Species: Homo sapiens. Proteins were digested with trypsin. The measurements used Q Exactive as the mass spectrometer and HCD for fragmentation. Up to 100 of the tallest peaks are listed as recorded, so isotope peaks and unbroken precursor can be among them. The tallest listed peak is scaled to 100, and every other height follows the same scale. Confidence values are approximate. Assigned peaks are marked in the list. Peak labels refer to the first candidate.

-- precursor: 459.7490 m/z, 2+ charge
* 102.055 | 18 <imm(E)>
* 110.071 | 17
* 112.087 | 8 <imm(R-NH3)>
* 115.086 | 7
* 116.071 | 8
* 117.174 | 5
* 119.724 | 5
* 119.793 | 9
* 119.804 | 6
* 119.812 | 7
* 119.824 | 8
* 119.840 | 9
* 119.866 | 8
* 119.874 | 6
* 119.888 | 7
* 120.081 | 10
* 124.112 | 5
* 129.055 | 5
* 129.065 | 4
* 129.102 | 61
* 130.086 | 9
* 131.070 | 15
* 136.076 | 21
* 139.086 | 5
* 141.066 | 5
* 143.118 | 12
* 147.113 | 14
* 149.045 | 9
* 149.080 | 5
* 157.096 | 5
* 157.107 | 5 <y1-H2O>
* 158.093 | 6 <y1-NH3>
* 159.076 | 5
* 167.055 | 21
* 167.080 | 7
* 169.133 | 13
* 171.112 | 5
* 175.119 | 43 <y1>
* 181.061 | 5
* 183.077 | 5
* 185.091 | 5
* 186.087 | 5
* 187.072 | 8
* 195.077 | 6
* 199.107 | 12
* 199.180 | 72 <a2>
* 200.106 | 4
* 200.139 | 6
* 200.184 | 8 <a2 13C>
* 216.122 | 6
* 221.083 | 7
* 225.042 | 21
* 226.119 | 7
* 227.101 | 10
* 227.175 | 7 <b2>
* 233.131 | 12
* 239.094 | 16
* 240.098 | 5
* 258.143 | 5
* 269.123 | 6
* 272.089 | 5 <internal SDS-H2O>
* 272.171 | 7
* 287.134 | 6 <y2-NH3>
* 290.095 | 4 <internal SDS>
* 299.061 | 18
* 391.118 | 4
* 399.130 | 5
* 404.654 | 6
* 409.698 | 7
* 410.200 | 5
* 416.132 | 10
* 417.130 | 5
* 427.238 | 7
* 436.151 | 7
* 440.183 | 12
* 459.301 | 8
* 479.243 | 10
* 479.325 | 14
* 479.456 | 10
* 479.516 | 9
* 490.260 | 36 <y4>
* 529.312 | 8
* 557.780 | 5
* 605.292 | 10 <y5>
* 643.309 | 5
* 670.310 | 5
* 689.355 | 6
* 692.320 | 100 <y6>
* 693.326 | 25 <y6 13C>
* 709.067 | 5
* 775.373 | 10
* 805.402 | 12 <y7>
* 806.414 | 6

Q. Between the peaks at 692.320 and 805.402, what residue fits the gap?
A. Measured gap 113.082 versus residue mass 113.084: a match to leucine or isoleucine (L/I).

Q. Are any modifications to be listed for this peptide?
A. Modifications to report: none.

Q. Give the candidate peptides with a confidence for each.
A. LISDSVER
Estimated confidence: high, 99%

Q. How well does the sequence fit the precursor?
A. The theoretical value, m/z 459.7482, yields a relative error of +1.8 ppm.

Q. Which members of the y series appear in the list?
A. y1, y4, y5, y6 and y7.

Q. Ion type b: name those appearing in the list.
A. b2.

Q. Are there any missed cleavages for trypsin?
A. Missed cleavages: none.